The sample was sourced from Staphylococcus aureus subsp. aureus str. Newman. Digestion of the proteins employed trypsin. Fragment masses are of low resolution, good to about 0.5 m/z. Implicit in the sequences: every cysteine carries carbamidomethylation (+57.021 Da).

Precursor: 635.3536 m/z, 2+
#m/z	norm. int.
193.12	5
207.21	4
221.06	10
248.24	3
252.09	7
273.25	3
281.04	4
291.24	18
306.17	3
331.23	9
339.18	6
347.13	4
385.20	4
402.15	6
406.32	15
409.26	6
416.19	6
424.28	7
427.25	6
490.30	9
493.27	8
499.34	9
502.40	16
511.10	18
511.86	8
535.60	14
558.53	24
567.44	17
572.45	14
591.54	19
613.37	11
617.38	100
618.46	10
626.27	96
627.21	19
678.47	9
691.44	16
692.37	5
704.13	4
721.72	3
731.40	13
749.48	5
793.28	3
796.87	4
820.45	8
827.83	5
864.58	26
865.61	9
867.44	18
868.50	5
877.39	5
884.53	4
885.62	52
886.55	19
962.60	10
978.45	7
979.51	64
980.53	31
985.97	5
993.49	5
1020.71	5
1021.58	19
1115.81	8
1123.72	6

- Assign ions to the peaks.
  y2 +K(+8)K(+8) 291.24
y3 +D 406.32
y6 +VAD 691.44
y8 +GH 885.62
y9 +K(+8) 1021.58
b3 +TFK(+8) 385.20
b6 +GHV 678.47
b7 +A 749.48
b8 +D 864.58
b9 +D 979.51
b9 2+ 490.30
b10 2+ +K(+8) 558.53
y2-H2O 273.25
y8-H2O 867.44
y9-H2O 2+ 502.40
b4-H2O 424.28
b7-H2O 731.40
a2 221.06
precursor-H2O 2+ 626.27
y6 M+1 692.37
b8 M+1 865.61
y8 M+1 886.55
b9 M+1 980.53

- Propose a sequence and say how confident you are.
  TFK(+8)GHVADDK(+8)K(+8) (confident)

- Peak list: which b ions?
  b3, b6, b7, b8, b9 and b10.

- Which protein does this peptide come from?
  Small ribosomal subunit protein uS19 (rpsS, A6QJ88), residues 79 to 89.